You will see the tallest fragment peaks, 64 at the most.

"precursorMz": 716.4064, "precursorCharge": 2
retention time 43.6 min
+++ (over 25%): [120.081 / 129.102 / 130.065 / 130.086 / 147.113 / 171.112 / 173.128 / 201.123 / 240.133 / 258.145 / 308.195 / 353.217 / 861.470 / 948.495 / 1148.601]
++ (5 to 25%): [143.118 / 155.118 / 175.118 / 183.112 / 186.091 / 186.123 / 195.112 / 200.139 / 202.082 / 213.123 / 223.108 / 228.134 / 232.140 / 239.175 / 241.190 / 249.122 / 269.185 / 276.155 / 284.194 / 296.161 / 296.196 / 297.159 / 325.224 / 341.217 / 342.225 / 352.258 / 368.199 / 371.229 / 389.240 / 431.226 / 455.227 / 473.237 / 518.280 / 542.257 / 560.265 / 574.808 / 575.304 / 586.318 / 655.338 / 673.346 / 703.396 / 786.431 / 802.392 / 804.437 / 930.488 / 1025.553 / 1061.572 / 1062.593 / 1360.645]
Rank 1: LGLSLSGTGKELEK
Probability correct: 0.50
Lower-ranked matches: LGISLSGTGKELEK [0.50]
Neutral mass: 1430.798 Da
Fragment ions for the leading candidate: y9+ = 948.50 | y2-H2O+ = 258.15 | b4-H2O+ = 353.22 | internal-LS-CO = 173.13 | y1-H2O+ = 129.10 | b2+ = 171.11 | y1+ = 147.11 | y8+ = 861.47 | internal-LS = 201.12 | y11+ = 1148.60 | y1-NH3+ = 130.09 | a2+ = 143.12 | y6+ = 703.40 | b4+ = 371.23 | internal-GK = 186.12 | y9-H2O+ = 930.49 | y4+ = 518.28 | y10+ = 1061.57 | y2+ = 276.16 | internal-LS-H2O = 183.11 | y3+ = 389.24 | b3+ = 284.19 | y11++ = 574.81 | y7+ = 804.44 | b11-H2O+ = 1025.55 | b9+ = 786.43

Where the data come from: Sample organism: Priestia megaterium NBRC 15308 = ATCC 14581. Experimental condition: strain: NBRC 15308 (ATCC 14581). Digestion of the proteins employed trypsin. These spectra were measured on Q Exactive.